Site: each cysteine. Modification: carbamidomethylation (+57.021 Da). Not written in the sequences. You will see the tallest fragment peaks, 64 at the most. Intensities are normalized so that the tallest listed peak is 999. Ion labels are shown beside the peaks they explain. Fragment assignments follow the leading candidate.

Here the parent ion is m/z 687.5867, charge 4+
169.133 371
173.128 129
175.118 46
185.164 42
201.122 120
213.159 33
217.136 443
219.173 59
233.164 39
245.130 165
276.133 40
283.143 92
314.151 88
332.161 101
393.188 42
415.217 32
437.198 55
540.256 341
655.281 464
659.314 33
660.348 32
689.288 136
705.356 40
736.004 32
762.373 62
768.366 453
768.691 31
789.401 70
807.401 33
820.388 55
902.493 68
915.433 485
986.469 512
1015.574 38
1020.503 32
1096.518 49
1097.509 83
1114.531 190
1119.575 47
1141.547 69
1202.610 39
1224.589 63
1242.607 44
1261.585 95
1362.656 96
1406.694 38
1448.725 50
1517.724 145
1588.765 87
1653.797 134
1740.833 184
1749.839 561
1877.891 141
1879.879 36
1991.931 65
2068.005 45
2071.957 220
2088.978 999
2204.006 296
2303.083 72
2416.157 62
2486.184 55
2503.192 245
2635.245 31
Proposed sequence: unidentified
Precursor neutral mass: 2746.318 Da

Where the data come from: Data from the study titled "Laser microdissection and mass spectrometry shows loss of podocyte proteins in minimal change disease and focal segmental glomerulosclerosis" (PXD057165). The sample was obtained from Homo sapiens. Observational proteomic study comparing podocyte proteins in laser-microdissected glomeruli from kidney biopsies of adults with minimal change disease and primary focal segmental glomerulosclerosis against membranous nephropathy (proteinuric control) and time-zero kidney transplant biopsies (nonproteinuric control). Each case was processed and analysed separately by label-free LC-MS/MS. Sample conditions: material: kidney glomeruli (laser-microdissected, FFPE biopsy); clinical group: membranous nephropathy. Digestion was done with trypsin. Instrument: Q Exactive.